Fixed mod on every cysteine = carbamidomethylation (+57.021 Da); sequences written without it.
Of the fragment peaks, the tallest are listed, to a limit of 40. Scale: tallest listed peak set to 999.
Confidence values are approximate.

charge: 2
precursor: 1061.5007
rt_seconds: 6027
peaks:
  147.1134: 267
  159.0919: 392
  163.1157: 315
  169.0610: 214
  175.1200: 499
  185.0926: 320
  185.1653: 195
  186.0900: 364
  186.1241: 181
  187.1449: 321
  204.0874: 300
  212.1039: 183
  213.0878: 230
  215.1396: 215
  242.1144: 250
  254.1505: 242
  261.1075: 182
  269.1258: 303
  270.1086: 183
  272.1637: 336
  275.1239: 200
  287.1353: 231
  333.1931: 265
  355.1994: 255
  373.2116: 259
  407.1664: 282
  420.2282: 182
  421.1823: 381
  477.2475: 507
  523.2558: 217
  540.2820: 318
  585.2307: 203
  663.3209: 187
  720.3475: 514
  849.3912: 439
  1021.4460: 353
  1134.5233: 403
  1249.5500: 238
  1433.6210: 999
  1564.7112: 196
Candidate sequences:
1. GQTTGLIW[+15.9949]DLGDEGWGSWK	0.75
2. another sequence or form	0.25
Annotated peaks: 147.1134 = y1, 333.1931 = y2, 420.2282 = y3, 477.2475 = y4, 663.3209 = y5, 720.3475 = y6, 849.3912 = y7, 1021.4460 = y9, 1134.5233 = y10, 1249.5500 = y11, 1564.7112 = y13, 186.0900 = b2, 287.1353 = b3, 1433.6210 = y12-H2O, 169.0610 = b2-NH3, 269.1258 = b3-H2O, 270.1086 = b3-NH3, 540.2820 = b6-H2O, 254.1505 = internal-TGL-H2O, 272.1637 = internal-TGL, 373.2116 = internal-TTGL, 159.0919 = immonium W

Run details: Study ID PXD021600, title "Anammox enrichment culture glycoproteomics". Organisms in this study: Candidatus Kuenenia stuttgartensis and Candidatus Brocadia sapporoensis. The sample: material: enrichment culture biomass. Proteolysis was carried out with trypsin. Fragmentation was carried out by HCD, with Q Exactive as the instrument.